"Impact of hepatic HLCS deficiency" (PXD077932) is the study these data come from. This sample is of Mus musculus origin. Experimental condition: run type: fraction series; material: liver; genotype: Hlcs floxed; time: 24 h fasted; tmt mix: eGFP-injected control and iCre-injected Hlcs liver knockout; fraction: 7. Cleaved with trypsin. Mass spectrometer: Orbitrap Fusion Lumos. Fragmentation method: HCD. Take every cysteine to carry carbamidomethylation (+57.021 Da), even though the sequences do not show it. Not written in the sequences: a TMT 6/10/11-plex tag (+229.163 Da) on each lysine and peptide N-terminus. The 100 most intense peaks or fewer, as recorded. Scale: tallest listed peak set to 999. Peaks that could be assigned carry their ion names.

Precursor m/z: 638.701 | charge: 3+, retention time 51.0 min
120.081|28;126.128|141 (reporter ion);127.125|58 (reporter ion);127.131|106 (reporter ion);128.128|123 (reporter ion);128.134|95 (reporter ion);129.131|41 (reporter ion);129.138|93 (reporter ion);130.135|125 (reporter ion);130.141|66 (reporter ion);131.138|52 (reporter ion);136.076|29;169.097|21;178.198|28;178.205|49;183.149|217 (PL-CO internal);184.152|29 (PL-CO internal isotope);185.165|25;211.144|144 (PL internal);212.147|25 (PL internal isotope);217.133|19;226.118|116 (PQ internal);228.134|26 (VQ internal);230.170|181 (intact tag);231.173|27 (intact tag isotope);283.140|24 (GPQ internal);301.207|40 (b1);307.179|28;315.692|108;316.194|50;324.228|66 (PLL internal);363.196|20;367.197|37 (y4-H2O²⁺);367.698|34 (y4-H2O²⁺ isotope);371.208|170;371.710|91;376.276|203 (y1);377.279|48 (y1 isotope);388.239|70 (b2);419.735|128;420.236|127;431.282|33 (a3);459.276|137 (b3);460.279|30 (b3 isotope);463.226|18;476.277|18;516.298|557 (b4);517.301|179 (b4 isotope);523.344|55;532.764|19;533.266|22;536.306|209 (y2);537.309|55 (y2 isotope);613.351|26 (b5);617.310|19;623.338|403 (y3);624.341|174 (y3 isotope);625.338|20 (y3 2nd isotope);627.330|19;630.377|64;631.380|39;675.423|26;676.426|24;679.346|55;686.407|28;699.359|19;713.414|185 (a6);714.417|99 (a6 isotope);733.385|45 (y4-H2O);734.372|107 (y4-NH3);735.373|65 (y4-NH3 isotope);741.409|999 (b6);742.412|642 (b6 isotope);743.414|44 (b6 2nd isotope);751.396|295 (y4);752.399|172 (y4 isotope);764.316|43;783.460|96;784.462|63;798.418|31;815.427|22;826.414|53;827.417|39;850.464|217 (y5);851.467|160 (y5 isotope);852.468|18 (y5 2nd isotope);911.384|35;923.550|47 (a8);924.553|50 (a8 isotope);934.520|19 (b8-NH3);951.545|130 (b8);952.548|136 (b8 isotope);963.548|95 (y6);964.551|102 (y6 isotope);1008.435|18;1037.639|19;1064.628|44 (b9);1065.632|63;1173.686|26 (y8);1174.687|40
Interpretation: ASAGPQPLLVQSCK (confidence 0.99)
PTMs: only the fixed ones
Elemental formula: C78[13C]8H146N20[15N]2O24S
Calculated monoisotopic mass: 1913.0810 Da
Cleavages seen: 12 of 13
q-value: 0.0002
Protein: Talin-1 (Tln1, P26039)
Taxon: Mus musculus
Neutral mass: 1913.081 Da
Order taken from the database: P7-L8